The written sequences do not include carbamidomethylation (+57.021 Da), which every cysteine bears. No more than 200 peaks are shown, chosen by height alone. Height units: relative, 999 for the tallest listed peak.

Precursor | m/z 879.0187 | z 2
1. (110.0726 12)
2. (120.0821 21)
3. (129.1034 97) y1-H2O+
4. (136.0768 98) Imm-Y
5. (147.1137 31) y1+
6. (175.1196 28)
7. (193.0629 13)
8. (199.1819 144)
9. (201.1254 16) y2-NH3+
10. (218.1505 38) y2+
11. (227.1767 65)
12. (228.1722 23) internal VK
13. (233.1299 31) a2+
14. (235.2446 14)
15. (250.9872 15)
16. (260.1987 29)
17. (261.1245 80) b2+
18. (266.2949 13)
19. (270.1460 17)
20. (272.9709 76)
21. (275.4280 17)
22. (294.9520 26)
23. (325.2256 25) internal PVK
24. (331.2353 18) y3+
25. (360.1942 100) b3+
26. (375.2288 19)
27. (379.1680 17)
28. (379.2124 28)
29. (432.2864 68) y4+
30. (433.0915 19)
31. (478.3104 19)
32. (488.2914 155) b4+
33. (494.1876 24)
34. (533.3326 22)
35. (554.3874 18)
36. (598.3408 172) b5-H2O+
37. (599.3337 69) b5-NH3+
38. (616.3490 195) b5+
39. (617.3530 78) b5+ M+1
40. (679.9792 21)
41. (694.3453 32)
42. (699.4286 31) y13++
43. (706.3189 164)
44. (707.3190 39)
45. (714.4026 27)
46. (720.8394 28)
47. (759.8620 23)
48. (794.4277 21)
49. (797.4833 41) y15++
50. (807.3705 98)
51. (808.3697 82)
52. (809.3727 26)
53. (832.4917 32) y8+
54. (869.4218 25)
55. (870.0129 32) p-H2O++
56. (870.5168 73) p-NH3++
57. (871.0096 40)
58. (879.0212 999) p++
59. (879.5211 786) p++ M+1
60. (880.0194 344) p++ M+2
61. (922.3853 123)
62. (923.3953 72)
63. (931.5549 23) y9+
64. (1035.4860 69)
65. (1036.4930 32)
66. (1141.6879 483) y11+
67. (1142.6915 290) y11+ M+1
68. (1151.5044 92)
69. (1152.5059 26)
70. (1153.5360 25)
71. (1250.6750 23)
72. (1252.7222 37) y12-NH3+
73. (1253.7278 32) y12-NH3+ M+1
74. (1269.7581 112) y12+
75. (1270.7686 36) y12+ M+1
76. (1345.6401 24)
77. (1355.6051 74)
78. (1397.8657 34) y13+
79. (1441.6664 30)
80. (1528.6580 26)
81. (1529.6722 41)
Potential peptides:
- YPVKQPLVSVVDTIAK	99%
Modifications: none | Molecular formula: C82H137N19O23 | Theoretical neutral mass: 1756.0135 Da | Precursor mass error: +5.3 ppm | Share of listed intensity explained: 71% | Bonds covered: 11 of 15 | Protein match: V-type proton ATPase subunit C 2 (ATP6V1C2, Q8NEY4) | Position in protein: 111-126

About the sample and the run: Derived from Homo sapiens. Digestion: trypsin. The technique used to fragment the peptides was HCD.